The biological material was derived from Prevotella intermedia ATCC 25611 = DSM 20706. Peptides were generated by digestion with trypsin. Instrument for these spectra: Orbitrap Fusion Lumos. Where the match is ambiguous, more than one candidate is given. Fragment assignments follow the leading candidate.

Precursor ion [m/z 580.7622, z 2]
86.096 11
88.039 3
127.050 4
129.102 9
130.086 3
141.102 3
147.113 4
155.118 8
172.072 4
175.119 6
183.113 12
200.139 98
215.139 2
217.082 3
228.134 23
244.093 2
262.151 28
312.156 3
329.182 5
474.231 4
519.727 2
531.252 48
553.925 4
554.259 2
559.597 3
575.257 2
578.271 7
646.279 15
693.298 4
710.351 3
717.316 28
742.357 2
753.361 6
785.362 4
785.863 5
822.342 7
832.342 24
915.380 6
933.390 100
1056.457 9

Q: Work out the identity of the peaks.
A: {"y1": 175.119, "y2": 262.151, "y4": 474.231, "y5": 531.252, "y6": 646.279, "y7": 717.316, "y8": 832.342, "y9": 933.390, "b2": 228.134, "b3": 329.182, "y9-H2O": 915.380, "b3-NH3": 312.156, "a2": 200.139, "int. IT": 215.139, "int. TD": 217.082, "int. ADG": 244.093, "Imm-L/I": 86.096, "Imm-D": 88.039}

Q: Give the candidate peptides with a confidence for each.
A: NITDADGPDSR
ID confidence: 0.99

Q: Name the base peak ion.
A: Assignment for m/z 933.390: y9, i.e. the last 9 residues (TDADGPDSR), charge 1+.

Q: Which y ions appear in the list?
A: y1, y2, y4, y5, y6, y7, y8 and y9.

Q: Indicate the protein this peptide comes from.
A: Outer membrane protein beta-barrel domain-containing protein (CTM62_11425, A0A2D3L9X3), residues 38 to 48.